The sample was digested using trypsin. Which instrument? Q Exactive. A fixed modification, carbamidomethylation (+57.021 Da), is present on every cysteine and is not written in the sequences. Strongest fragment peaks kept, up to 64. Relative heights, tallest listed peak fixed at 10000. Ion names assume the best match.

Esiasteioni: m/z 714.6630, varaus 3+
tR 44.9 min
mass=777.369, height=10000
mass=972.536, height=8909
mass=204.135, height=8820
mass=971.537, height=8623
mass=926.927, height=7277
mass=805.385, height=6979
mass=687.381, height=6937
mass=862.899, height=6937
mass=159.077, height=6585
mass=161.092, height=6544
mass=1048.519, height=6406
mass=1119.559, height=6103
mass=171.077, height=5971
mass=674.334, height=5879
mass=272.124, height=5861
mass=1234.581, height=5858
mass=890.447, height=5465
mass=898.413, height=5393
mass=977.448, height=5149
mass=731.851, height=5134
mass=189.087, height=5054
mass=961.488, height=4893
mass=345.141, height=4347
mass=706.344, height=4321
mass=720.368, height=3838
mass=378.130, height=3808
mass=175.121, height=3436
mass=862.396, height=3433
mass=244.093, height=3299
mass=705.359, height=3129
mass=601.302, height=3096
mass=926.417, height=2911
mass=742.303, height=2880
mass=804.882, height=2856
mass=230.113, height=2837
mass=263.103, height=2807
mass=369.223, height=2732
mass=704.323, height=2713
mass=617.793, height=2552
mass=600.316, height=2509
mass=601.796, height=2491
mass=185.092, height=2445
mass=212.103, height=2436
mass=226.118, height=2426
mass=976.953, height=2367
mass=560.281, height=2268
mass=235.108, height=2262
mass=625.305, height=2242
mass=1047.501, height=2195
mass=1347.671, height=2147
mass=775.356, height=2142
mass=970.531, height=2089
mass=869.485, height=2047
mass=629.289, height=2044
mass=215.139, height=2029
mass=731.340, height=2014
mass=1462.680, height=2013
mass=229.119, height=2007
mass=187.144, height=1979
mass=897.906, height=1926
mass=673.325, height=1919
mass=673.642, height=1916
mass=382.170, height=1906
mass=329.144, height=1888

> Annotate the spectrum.
204.135: y2 +GK, 777.369: y7, 890.447: y8 +I, 961.488: y9 +A, 1048.519: y10 +S, 1119.559: y11 +A, 560.281: y11++, 1234.581: y12 +D, 617.793: y12++, 1347.671: y13 +L, 674.334: y13++, 1462.680: y14 +D, 731.851: y14++, 805.385: y15++ +F, 862.899: y16++ +D, 898.413: y17++ +A, 926.927: y18++ +G, 977.448: y19++ +T, 189.087: b2 +ST, 171.077: b2-H2O, 272.124: b3-H2O, 329.144: b4-H2O, 161.092: a2, 159.077: internal TG, 212.103: internal TGA-H2O, 229.119: internal DL, 230.113: internal TGA, 235.108: internal DF-CO, 244.093: internal GAD, 263.103: internal DF, 345.141: internal TGAD, 378.130: internal DFD

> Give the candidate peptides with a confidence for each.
{"STTGADFDLDASAIACRADGK": "99%"}

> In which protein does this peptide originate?
Tellurium resistance protein terE (terE, Q0RDE6), residues 33 to 53.

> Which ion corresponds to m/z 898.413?
That peak, m/z 898.413, is y17++: the last 17 residues (ADFDLDASAIACRADGK), charge 2+.